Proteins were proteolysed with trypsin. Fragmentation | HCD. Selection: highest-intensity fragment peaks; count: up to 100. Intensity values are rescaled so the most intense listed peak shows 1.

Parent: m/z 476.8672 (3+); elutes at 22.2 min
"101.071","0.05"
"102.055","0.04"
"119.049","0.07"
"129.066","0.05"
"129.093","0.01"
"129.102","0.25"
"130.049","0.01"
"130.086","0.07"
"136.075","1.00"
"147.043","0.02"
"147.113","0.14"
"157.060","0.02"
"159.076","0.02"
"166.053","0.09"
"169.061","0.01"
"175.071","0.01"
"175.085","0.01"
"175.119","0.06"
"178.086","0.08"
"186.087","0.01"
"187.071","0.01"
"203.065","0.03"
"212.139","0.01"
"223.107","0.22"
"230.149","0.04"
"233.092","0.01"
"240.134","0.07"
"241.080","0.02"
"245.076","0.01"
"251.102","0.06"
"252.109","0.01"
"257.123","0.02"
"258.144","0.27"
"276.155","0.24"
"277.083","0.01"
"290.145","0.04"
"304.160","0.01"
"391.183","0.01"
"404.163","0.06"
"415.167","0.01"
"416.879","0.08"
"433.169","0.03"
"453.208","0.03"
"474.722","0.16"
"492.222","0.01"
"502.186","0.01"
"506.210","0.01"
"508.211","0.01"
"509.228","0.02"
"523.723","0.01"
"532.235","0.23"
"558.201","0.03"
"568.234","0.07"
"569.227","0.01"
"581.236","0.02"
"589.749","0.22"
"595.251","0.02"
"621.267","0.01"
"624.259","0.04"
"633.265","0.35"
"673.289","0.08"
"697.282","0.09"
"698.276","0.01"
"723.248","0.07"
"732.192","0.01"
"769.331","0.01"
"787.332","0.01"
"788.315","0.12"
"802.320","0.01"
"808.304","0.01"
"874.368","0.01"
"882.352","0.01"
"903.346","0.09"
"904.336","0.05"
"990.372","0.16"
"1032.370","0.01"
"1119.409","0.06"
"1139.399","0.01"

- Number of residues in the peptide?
  Its length is 12 residues.

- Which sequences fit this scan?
  YSDDGNRETDEK
How sure: very strong

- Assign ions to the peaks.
  102.055 Imm-E | 129.102 y1-H2O | 130.086 y1-NH3 | 136.075 Imm-Y | 147.113 y1 | 175.071 internal-SD-CO | 203.065 internal-SD | 223.107 a2 | 233.092 b2-H2O | 245.076 internal-DE | 251.102 b2 | 258.144 y2-H2O | 276.155 y2 | 391.183 y3 | 474.722 y8++ | 523.723 y9-NH3++ | 532.235 y9++ | 581.236 y10-NH3++ | 589.749 y10++ | 621.267 y5 | 624.259 y11-H2O++ | 633.265 y11++

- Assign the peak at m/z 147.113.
  That's y1 at m/z 147.113, in other words the last residue (K), charge 1+.

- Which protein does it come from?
  RAB11-binding protein RELCH (RELCH, Q9P260), residues 192 to 203.

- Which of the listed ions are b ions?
  b2.

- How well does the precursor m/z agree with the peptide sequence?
  That is an error of -0.2 ppm, since the calculated m/z is 476.8673.